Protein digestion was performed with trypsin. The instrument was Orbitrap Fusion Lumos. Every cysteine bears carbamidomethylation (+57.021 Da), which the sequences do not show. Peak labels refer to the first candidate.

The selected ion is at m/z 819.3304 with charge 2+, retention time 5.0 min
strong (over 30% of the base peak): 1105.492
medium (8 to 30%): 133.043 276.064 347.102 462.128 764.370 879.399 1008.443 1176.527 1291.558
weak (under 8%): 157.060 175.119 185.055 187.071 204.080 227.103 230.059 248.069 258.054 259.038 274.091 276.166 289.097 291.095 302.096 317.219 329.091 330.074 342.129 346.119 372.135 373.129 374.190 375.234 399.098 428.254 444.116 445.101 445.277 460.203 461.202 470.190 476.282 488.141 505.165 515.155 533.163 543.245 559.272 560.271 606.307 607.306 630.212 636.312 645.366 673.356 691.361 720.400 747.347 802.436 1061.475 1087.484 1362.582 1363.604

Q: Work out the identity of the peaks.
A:
a1: 133.043
y1: 175.119
internal DA: 187.071
internal PE: 227.103
a2: 248.069
b2-H2O: 258.054
b2: 276.064
y2: 276.166
internal QC: 289.097
internal DAD: 302.096
b3-H2O: 329.091
internal PED: 342.129
b3: 347.102
y3: 375.234
b4-H2O: 444.116
b4: 462.128
internal PEDQ: 470.190
y4: 476.282
b5-H2O: 515.155
b5: 533.163
b6: 630.212
y5: 636.312
y6-NH3: 747.347
y6: 764.370
y7: 879.399
y8: 1008.443
y9-H2O: 1087.484
y9: 1105.492
y10: 1176.527
y11: 1291.558
y12: 1362.582

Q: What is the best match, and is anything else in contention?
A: CDADAPEDQCTVTR
Match probability: 99%

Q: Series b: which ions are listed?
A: b2, b3, b4, b5 and b6.

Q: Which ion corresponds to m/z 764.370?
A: The annotation at m/z 764.370 is y6, which stands for the last 6 residues (QCTVTR), charge 1+.

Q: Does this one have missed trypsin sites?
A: None present.

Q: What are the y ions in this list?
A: y1, y2, y3, y4, y5, y6, y7, y8, y9, y10, y11 and y12.